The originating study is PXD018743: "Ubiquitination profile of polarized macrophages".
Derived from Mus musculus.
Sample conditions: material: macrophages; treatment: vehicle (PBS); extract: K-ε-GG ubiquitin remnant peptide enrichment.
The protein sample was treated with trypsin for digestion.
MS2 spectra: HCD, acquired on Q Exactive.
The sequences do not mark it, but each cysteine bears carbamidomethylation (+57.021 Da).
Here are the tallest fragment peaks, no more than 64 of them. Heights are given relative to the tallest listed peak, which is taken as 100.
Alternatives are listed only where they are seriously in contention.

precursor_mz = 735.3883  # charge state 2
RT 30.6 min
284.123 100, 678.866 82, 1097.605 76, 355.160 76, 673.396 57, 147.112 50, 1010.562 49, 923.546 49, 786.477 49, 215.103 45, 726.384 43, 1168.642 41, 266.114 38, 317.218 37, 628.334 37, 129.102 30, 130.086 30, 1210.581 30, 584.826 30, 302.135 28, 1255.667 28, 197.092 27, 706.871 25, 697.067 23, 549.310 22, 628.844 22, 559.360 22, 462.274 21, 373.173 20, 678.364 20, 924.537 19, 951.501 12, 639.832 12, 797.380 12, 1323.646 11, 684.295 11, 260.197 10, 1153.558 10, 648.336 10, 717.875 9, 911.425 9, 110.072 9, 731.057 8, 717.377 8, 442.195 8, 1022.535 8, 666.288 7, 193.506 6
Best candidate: [+42.0106]-ATSASSHLNK[+114.0429]GIK
Match confidence: near certain, 99%
Also possible: none in contention
Chemical formula: C61H104N20O22; Theoretical neutral mass: 1468.7634 Da; Precursor mass error: -0.9 ppm; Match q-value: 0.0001; Stretches of unproven order: none
Peak identities: b(3)-H2O = 284.123, y(12)²⁺ = 678.866, y(9) = 1097.605, b(4)-H2O = 355.160, y(5) = 673.396, y(1) = 147.112, y(8) = 1010.562, y(7) = 923.546, y(6) = 786.477, b(2) = 215.103, precursor-H2O²⁺ = 726.384, y(10) = 1168.642, y(3) = 317.218, y(11)²⁺ = 628.334, y(1)-H2O = 129.102, y(1)-NH3 = 130.086, b(11) = 1210.581, y(10)²⁺ = 584.826, b(3) = 302.135, y(11) = 1255.667, b(2)-H2O = 197.092, y(9)²⁺ = 549.310, y(4) = 559.360, y(7)²⁺ = 462.274, b(4) = 373.173, b(8) = 797.380, b(12) = 1323.646, b(7) = 684.295, y(2) = 260.197, b(10) = 1153.558, b(9) = 911.425, Imm-H = 110.072, b(5)-H2O = 442.195, b(7)-H2O = 666.288